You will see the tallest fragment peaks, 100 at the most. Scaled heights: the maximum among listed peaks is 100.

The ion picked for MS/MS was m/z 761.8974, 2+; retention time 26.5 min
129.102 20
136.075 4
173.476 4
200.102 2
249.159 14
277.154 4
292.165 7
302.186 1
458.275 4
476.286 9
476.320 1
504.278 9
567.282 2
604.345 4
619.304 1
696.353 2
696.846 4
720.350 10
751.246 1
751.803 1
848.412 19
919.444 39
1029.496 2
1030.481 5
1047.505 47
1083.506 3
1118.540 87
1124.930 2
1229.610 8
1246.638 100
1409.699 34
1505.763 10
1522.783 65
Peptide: IYKAQAQTDRESL - high
Modified residues: none | Formula: C65H107N19O23 | Error: +1.0 ppm | Share of listed intensity explained: 91% | Bond coverage: 10 of 12 | Precursor neutral mass: 1521.780 Da
What each peak is:
504.278  y4
619.304  y5
720.350  y6
848.412  y7
919.444  y8
1047.505  y9
1118.540  y10
1246.638  y11
1409.699  y12
277.154  b2
476.286  b4
604.345  b5
696.353  b12 2+
1029.496  y9-H2O
1030.481  y9-NH3
1229.610  y11-NH3
696.846  y12-NH3 2+
458.275  b4-H2O
249.159  a2
1522.783  precursor
200.102  int. AQ
292.165  int. YK
136.075  immonium Y

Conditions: In terms of species, the sample is from Homo sapiens. The sample: material: B lymphoblastoid cells (EBV-transformed), HLA-DQ8 immunopurified peptides; extract: anti-HLA-DQ immunoaffinity, acid elution. There was no protease digestion in this experiment. The mass spectrometer was Orbitrap Fusion.